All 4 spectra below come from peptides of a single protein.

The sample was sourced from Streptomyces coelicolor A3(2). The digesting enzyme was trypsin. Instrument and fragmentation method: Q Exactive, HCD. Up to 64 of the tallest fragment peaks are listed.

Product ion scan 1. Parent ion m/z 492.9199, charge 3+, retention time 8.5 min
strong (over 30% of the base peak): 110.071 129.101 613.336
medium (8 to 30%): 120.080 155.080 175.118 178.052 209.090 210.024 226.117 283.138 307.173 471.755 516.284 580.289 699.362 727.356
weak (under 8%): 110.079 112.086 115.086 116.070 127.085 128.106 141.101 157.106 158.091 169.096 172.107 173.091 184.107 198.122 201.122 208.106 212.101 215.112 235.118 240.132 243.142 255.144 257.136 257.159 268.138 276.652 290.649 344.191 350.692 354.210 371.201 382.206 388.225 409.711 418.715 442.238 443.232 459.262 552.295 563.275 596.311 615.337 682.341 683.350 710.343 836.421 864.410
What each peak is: 175.118 -> y(1), 388.225 -> y(4), 459.262 -> y(5), 516.284 -> y(6), 613.336 -> y(7), 307.173 -> y(7)^2+, 443.232 -> b(4), 580.289 -> b(5), 290.649 -> b(5)^2+, 727.356 -> b(6), 864.410 -> b(7), 157.106 -> y(1)-H2O, 158.091 -> y(1)-NH3, 215.112 -> y(2)-NH3, 371.201 -> y(4)-NH3, 442.238 -> y(5)-NH3, 596.311 -> y(7)-NH3, 268.138 -> b(2)-NH3, 552.295 -> a(5), 699.362 -> a(6), 836.421 -> a(7), 127.085 -> int(PG-CO), 155.080 -> int(PG), 226.117 -> int(PGA), 235.118 -> int(HP), 283.138 -> int(PGAG), 382.206 -> int(PGAGV), 110.071 -> imm. H, 112.086 -> imm. R-NH3, 120.080 -> imm. F
Peptide call: QRGTHFHPGAGVGR
How sure: 99%

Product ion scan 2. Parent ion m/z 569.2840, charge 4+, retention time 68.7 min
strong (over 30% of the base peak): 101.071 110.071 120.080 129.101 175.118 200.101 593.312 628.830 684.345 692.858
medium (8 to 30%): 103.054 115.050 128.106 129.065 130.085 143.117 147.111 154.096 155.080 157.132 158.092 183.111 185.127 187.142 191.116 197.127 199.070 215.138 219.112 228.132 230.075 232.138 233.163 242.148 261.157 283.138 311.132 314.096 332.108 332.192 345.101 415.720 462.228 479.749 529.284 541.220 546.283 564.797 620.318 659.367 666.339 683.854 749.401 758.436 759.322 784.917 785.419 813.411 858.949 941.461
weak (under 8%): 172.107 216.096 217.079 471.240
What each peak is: 175.118 -> y(1), 232.138 -> y(2), 130.085 -> y(3)^3+, 415.720 -> y(7)^2+, 479.749 -> y(8)^2+, 529.284 -> y(9)^2+, 564.797 -> y(10)^2+, 593.312 -> y(11)^2+, 628.830 -> y(12)^2+, 692.858 -> y(13)^2+, 749.401 -> y(14)^2+, 784.917 -> y(15)^2+, 115.050 -> b(2), 230.075 -> b(3), 345.101 -> b(4), 158.092 -> y(1)-NH3, 666.339 -> y(6)-NH3, 813.411 -> y(7)-NH3, 941.461 -> y(8)-NH3, 471.240 -> y(8)-NH3^2+, 620.318 -> y(12)-NH3^2+, 683.854 -> y(13)-H2O^2+, 684.345 -> y(13)-NH3^2+, 541.220 -> b(6)-H2O, 759.322 -> b(8)-H2O, 129.065 -> int(AG), 157.132 -> int(AL-CO), 172.107 -> int(QA-CO), 185.127 -> int(AL), 187.142 -> int(TL-CO), 191.116 -> int(FA-CO), 197.127 -> int(TL-H2O), 199.070 -> int(DT-H2O), 200.101 -> int(QA), 215.138 -> int(TL), 217.079 -> int(DT), 219.112 -> int(FA), 228.132 -> int(VQ), 233.163 -> int(LF-CO), 242.148 -> int(LQ), 261.157 -> int(LF), 314.096 -> int(DDT-H2O), 332.108 -> int(DDT), 332.192 -> int(LFA), 101.071 -> imm. Q, 110.071 -> imm. H, 120.080 -> imm. F, 785.419 -> y(15)^2+ iso1
Peptide call: GGDDTLFALQAGAVQFGTHRGR
How sure: 99%

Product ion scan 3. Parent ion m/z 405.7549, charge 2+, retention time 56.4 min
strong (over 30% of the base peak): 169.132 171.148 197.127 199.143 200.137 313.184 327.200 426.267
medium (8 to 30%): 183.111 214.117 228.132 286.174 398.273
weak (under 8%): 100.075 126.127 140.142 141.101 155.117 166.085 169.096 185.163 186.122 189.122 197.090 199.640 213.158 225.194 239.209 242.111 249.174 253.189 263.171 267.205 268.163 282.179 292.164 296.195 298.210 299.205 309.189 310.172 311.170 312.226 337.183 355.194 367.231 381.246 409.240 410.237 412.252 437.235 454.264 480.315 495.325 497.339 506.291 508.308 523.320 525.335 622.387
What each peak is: 189.122 -> y(2), 286.174 -> y(3), 199.143 -> b(2), 313.184 -> b(3), 426.267 -> b(4), 525.335 -> b(5), 622.387 -> b(6), 268.163 -> y(3)-H2O, 367.231 -> y(4)-H2O, 409.240 -> b(4)-NH3, 508.308 -> b(5)-NH3, 171.148 -> a(2), 398.273 -> a(4), 497.339 -> a(5), 169.132 -> int(VP-CO), 185.163 -> int(IV-CO), 186.122 -> int(VN-CO), 197.127 -> int(VP), 200.137 -> int(NI-CO), 213.158 -> int(IV), 214.117 -> int(VN), 228.132 -> int(NI), 296.195 -> int(VPV), 327.200 -> int(VNI)
Peptide call: VVNIVPVA
How sure: 98%

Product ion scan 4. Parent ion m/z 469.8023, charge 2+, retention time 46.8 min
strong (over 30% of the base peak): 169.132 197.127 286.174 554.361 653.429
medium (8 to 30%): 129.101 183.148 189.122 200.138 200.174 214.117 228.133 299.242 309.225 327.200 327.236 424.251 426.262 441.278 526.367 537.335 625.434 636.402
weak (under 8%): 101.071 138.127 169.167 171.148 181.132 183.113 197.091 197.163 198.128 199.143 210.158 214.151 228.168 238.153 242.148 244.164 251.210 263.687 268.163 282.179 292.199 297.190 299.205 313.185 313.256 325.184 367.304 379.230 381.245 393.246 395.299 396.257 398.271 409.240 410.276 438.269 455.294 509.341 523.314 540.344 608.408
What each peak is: 189.122 -> y(2), 286.174 -> y(3), 228.168 -> b(2), 327.236 -> b(3), 441.278 -> b(4), 554.361 -> b(5), 653.429 -> b(6), 268.163 -> y(3)-H2O, 210.158 -> b(2)-H2O, 309.225 -> b(3)-H2O, 424.251 -> b(4)-NH3, 537.335 -> b(5)-NH3, 636.402 -> b(6)-NH3, 200.174 -> a(2), 299.242 -> a(3), 526.367 -> a(5), 625.434 -> a(6), 313.185 -> int(VVN), 327.200 -> int(VNI)
Peptide call: KVVNIVPVA
How sure: 99%

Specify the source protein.
Large ribosomal subunit protein bL27 (rpmA, Q9L1I1).

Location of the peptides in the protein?
QRGTHFHPGAGVGR (40-53), GGDDTLFALQAGAVQFGTHRGR (54-75), KVVNIVPVA (76-84), VVNIVPVA (77-84).

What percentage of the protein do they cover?
Sequence coverage is 54% (45 of 84 residues).